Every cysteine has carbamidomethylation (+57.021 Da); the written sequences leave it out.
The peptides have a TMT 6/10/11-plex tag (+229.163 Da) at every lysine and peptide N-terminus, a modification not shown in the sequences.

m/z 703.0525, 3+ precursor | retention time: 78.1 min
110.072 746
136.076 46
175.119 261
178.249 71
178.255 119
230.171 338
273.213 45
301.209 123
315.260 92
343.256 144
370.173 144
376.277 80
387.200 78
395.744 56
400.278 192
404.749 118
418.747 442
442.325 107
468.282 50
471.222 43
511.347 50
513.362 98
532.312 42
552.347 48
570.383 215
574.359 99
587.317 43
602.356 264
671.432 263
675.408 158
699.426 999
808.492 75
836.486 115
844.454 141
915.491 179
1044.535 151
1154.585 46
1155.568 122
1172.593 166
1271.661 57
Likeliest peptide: AVLGEHVQQ(+0.98)AGSLVTPDR
Posterior probability: 0.99
Other candidates: -
PTMs: deamidation on Q9
Molecular formula: C88[13C]4H152N25[15N]O30
Calculated monoisotopic mass: 2106.1272 Da
Precursor error: +4.0 ppm
Intensity explained: 78%
Cleavages seen: 13 of 17
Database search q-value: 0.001
From protein: Alanine--tRNA ligase (alaS, Q24UT2)
Residues: 575-592
Organism: Desulfitobacterium hafniense
Assigned peaks: imm(H) = 110.072; y1 = 175.119; whole tag = 230.171; a1 = 273.213; b1 = 301.209; y3-17 = 370.173; y3 = 387.200; b2 = 400.278; b6^2 = 418.747; b7^2 = 468.282; y4-17 = 471.222; b3 = 513.362; b8^2 = 532.312; b4 = 570.383; y5 = 587.317; a5 = 671.432; b5 = 699.426; a6 = 808.492; b6 = 836.486; y8 = 844.454; y9 = 915.491; y10 = 1044.535; y11-18 = 1154.585; y11-17 = 1155.568; y11 = 1172.593; y12 = 1271.661

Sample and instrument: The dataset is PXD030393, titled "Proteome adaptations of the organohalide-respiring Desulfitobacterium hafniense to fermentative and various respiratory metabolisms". The sample originates from Desulfitobacterium hafniense DCB-2. Experimental condition: strain: DCB-2; material: cells; extract: OFF-Gel peptide fraction; fraction: 02. enzyme=trypsin. Instrument = Orbitrap Fusion Lumos; fragmentation = HCD.